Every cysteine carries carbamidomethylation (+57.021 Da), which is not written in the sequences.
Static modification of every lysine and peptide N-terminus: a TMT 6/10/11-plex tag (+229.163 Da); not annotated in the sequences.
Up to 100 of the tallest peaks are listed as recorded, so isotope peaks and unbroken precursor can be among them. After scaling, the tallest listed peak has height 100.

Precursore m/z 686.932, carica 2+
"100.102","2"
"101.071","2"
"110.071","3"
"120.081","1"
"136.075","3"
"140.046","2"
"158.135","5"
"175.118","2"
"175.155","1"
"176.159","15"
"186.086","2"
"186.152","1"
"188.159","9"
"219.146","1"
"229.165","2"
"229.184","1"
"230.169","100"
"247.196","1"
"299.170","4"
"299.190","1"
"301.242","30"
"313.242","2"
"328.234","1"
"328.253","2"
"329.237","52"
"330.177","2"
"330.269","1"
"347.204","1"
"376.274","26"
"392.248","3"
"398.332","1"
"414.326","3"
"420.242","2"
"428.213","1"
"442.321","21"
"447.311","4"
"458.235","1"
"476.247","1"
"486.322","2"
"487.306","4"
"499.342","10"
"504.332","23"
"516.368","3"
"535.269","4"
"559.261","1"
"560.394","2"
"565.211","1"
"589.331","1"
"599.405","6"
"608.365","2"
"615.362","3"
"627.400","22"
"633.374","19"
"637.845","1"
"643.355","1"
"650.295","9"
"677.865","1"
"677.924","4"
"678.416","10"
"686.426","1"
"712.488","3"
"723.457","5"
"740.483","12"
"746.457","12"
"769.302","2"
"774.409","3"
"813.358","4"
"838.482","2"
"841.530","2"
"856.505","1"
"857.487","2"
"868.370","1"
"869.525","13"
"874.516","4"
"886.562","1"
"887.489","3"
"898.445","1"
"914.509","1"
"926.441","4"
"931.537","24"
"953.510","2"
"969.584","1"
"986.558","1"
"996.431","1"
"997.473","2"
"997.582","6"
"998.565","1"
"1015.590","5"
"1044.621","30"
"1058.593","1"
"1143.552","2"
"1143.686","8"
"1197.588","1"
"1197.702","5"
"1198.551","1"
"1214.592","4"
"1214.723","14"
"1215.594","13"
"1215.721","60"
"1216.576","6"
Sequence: VLGQIEQK
How sure: confident
Other possibilities: nothing close
PTMs: only the fixed ones; Formula: C56[13C]8H111N13[15N]2O17; Monoisotopic mass: 1371.8491 Da; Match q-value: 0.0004; Measured neutral mass: 1371.849 Da; Residues the ladder does not order: none
Fragment annotation: Q immonium (101.071), GQ internal (186.086), cleaved tag (230.169), LGQ internal (299.170), a1 (301.242), b1 (329.237), y1 (376.274), a2 (414.326), GQIE internal (428.213), b2 (442.321), y2-H2O (486.322), y2-NH3 (487.306), b3 (499.342), y2 (504.332), a4 (599.405), y3-H2O (615.362), b4 (627.400), y3 (633.374), precursor-H2O(2+) (677.924), precursor-NH3(2+) (678.416), a5 (712.488), b5-NH3 (723.457), b5 (740.483), y4 (746.457), a6 (841.530), y5-H2O (856.505), y5-NH3 (857.487), b6 (869.525), y5 (874.516), y6-NH3 (914.509), y6 (931.537), a7 (969.584), b7 (997.582), y7 (1044.621)

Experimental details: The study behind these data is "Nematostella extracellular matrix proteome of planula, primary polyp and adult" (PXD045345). The sample was obtained from Nematostella vectensis. Sample details: material: decellularized mesoglea (extracellular matrix). Protease for the digest: trypsin. The instrument in this experiment was Q Exactive.